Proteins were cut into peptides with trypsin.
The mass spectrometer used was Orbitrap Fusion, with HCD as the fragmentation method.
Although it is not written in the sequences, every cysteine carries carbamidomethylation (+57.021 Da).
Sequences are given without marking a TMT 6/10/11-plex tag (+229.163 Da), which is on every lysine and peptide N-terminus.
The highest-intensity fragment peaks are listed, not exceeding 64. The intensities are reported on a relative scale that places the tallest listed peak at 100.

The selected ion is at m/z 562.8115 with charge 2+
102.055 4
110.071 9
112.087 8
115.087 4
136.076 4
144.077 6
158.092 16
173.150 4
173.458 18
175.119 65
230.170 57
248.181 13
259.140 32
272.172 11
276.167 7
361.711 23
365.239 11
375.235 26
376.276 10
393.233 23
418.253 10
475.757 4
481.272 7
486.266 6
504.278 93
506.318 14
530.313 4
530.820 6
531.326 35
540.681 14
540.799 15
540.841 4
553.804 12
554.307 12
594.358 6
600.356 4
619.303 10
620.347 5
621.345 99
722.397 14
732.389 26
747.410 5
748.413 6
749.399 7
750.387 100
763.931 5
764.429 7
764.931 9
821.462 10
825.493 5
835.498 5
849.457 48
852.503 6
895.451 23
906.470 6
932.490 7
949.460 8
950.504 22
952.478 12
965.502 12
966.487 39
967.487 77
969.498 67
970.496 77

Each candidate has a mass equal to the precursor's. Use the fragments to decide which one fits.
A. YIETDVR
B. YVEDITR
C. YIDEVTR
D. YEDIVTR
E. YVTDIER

C, i.e. YIDEVTR. Ion matches (b and y): 6 for A, 8 for B, 12 for C, 8 for D and 5 for E.

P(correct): 99%
Interpreted peaks: b4 = 750.387, b3 = 621.345, y4 = 504.278, y1 = 175.119, whole tag = 230.170, b5 = 849.457, y2-NH3 = 259.140, y6 = 732.389, y3 = 375.235, b1 = 393.233, b6 = 950.504, y1-NH3 = 158.092, a4 = 722.397, b2 = 506.318, p-H2O++ 13C = 554.307, p-H2O++ = 553.804, a1 = 365.239, y5 = 619.303, a5 = 821.462, R-NH3 immonium = 112.087, b6-H2O = 932.490, y2 = 276.167, y4-H2O = 486.266, Y immonium = 136.076, E immonium = 102.055